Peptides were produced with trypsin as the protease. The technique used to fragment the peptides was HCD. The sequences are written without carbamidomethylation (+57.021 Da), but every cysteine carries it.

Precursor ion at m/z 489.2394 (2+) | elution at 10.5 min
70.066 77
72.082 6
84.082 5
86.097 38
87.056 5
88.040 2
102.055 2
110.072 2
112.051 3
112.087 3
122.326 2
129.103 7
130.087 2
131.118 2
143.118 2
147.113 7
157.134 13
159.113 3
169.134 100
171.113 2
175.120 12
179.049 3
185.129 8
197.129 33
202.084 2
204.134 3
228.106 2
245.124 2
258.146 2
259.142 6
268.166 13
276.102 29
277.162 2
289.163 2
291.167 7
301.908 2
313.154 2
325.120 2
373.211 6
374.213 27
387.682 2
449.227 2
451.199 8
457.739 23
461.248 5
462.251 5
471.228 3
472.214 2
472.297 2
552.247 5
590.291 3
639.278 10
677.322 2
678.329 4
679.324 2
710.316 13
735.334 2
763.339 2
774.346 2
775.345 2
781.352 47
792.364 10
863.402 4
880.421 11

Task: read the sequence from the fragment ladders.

The 2+ precursor at m/z 489.2394 corresponds to a neutral mass of 976.464 Da.

Beginning at water plus a proton (19.018), read the y ions from the C-terminus:
y1 147.113: +128.095 = K
y2 204.134: +57.021 = G
y3 291.167: +87.033 = S
y4 451.199: +160.032 = C(+57.02)
y5 552.247: +101.048 = T
y6 639.278: +87.031 = S
y7 710.316: +71.038 = A
y8 781.352: +71.036 = A
y9 880.421: +99.069 = V
End of the y ladder to MH+: 97.05 = P

Here is the b series, read from the N-terminus and starting from a proton (1.007):
b2 197.129: +196.122 = maybe P + V; order not shown
b3 268.166: +71.037 = A
b ion 774.346: +506.180 = residues left unassigned
Last b -> MH+ - H2O (whole peptide): 185.11 = maybe G + K; order not shown

The peptide assignment is PVAASTCSGK, for which the calculated mass is 976.465 Da.

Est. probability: 99%
Peak assignments: 147.11 y1 | 204.13 y2 | 291.17 y3 | 451.20 y4 | 552.25 y5 | 639.28 y6 | 710.32 y7 | 781.35 y8 | 880.42 y9 | 197.13 b2 | 268.17 b3 | 774.35 b8 | 129.10 y1-H2O | 130.09 y1-NH3 | 763.34 y8-H2O | 863.40 y9-NH3 | 169.13 a2 | 143.12 internal VA-CO | 171.11 internal VA | 70.07 Imm-P | 72.08 Imm-V | 84.08 Imm-K-NH3